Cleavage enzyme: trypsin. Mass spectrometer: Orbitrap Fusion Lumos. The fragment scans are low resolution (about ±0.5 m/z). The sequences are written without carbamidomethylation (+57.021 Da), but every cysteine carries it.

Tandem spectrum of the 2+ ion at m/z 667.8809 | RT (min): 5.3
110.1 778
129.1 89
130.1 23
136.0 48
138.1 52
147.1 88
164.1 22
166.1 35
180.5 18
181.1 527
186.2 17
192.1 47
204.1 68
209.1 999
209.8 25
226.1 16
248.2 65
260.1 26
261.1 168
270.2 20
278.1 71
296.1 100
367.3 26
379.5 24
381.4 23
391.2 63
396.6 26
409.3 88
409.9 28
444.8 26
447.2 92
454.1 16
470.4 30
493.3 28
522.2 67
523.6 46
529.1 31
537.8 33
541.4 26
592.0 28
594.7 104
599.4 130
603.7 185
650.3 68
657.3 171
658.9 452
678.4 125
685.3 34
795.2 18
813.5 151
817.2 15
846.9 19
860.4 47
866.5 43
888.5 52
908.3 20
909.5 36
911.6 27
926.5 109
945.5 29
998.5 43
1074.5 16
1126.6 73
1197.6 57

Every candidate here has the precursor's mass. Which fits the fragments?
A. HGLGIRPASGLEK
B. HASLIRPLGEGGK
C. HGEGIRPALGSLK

B fits best. Matches (b and y ions) = 5 for A, 21 for B and 9 for C.

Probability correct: 99%
Peak assignments: y(1)-H2O 129.1 | y(1) 147.1 | a(2) 181.1 | y(2)-H2O 186.2 | y(2) 204.1 | b(2) 209.1 | y(3) 261.1 | b(3)-H2O 278.1 | b(3) 296.1 | b(4)-H2O 391.2 | b(4) 409.3 | y(5) 447.2 | b(5) 522.2 | b(12)^2 594.7 | y(12)^2 599.4 | y(7) 657.3 | prec-H2O^2 658.9 | b(6) 678.4 | y(8) 813.5 | b(8) 888.5 | y(9)-NH3 909.5 | y(9) 926.5 | b(9) 945.5 | y(11) 1126.6 | y(12) 1197.6